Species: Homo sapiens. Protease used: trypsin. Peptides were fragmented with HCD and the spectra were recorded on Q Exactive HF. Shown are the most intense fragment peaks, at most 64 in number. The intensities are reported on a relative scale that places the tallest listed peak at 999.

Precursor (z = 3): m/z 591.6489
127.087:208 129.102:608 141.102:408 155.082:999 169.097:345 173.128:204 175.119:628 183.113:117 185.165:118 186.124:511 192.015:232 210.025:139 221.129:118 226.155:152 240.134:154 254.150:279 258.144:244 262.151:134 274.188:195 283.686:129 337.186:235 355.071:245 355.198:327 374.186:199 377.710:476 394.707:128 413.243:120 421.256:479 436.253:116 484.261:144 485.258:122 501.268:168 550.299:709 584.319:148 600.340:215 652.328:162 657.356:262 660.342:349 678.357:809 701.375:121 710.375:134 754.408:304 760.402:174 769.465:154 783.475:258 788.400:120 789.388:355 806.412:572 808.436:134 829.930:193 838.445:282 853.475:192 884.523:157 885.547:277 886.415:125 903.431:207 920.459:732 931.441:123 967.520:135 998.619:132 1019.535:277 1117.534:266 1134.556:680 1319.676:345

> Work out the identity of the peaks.
127.09 a2, 155.08 b2, 175.12 y1, 226.16 a3, 240.13 internal GVT-H2O, 254.15 b3, 258.14 internal GVT, 274.19 y2, 337.19 b4-H2O, 355.20 b4, 377.71 b7²⁺, 394.71 y6-H2O²⁺, 421.26 y3, 436.25 b5-H2O, 484.26 b9²⁺, 501.27 y8-H2O²⁺, 550.30 y4, 660.34 y10²⁺, 678.36 y5, 754.41 b7, 760.40 y12²⁺, 788.40 y6-H2O, 789.39 y6-NH3, 806.41 y6, 829.93 y14-NH3²⁺, 838.45 y14²⁺, 853.48 b8, 903.43 y7-NH3, 920.46 y7, 967.52 b9, 1019.54 y8, 1117.53 y9-NH3, 1134.56 y9, 1319.68 y10

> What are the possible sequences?
PGVTVK[Carbamidomethyl]DVNQQEFVR
Est. probability: 90%

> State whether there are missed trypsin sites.
No missed sites.

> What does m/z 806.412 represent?
At m/z 806.412 the ion is y6, which denotes the last 6 residues (QQEFVR), charge 1+.

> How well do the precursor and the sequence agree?
The error is +1.8 ppm, given a calculated m/z of 591.6478.